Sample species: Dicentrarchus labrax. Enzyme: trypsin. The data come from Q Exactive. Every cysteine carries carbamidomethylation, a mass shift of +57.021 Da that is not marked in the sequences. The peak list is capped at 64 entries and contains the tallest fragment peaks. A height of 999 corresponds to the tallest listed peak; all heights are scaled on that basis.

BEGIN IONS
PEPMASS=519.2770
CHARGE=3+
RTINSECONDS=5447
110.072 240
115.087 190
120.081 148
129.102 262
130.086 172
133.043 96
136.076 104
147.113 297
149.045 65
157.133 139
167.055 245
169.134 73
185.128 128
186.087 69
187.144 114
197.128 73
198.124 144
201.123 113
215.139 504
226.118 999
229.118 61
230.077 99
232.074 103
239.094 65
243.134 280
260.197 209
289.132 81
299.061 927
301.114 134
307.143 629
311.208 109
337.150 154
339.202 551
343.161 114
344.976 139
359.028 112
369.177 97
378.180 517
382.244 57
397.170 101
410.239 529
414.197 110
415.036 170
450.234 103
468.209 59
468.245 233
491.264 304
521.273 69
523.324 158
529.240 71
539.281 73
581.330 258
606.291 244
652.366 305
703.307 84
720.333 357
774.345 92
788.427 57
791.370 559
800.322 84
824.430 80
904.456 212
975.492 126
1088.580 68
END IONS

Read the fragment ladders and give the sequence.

The precursor ion (m/z 519.2770, charge 3+) has a neutral mass of 1554.809 Da.

The y series goes from the C-terminus, and its starting value is water plus a proton (19.018):
y1 147.113: +128.095 = K
y2 307.143: +160.030 = C(+57.02)
y3 378.180: +71.037 = A
y4 491.264: +113.084 = L/I
y5 606.291: +115.027 = D
y6 720.333: +114.042 = N
y7 791.370: +71.037 = A
y8 904.456: +113.086 = L/I
y9 975.492: +71.036 = A
y10 1088.580: +113.088 = L/I
Difference between MH+ and the last y ion: 467.24 = residues left unassigned

From the N-terminus, the b series, with one proton (1.007) as its origin:
b2 243.134: +242.127 = a gap that fits E + L/I, or K + N (order open)
b4 468.245: +225.111 = a gap that fits P + Q (order open)
b5 581.330: +113.085 = L/I
b6 652.366: +71.036 = A

So far the sequence reads <242.127><225.111>LALANDLACK, with masses in place of the unread parts. Mass does not tell L from I, so L stands for either.

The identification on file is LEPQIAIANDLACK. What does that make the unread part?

The gap of 242.127 is LE, calculated 242.127.
The gap of 225.111 is PQ, calculated 225.111.
Whole peptide: calculated 1554.808 Da, measured 1554.809.

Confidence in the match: 0.99
Fragment annotation: y1-H2O (129.102) | y1-NH3 (130.086) | immonium C(cam) (133.043) | y1 (147.113) | int. IA-CO (157.133) | int. IA (185.128) | int. AN (186.087) | int. PQ-CO (198.124) | int. DL-CO (201.123) | a2 (215.139) | int. PQ (226.118) | int. DL (229.118) | int. ND (230.077) | int. AC (232.074) | b2 (243.134) | y2-H2O (289.132) | int. AND (301.114) | y2 (307.143) | int. PQI (339.202) | int. NDL (343.161) | y3 (378.180) | int. PQIA (410.239) | int. IAND (414.197) | b4-H2O (450.234) | b4 (468.245) | y4 (491.264) | int. PQIAI (523.324) | b5 (581.330) | y5 (606.291) | b6 (652.366) | y6-NH3 (703.307) | y6 (720.333) | y7-NH3 (774.345) | y7 (791.370) | y8 (904.456) | y9 (975.492) | y10 (1088.580)